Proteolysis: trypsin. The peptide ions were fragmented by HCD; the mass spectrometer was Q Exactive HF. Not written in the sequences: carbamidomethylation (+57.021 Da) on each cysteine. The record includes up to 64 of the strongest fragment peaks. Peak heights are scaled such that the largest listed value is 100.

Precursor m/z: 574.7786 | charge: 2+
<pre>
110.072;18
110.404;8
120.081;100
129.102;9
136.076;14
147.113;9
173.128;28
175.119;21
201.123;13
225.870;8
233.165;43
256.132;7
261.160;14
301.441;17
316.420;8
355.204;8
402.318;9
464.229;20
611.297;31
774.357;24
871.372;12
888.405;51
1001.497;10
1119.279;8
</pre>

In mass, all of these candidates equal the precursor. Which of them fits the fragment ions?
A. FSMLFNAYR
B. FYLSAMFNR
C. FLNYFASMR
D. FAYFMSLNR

The answer is FLNYFASMR, option C.

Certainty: 0.99
Peak annotations: Imm-F = 120.081, Imm-Y = 136.076, y1+ = 175.119, a2+ = 233.165, b2+ = 261.160, y4+ = 464.229, y5+ = 611.297, y6+ = 774.357, y7-NH3+ = 871.372, y7+ = 888.405, y8+ = 1001.497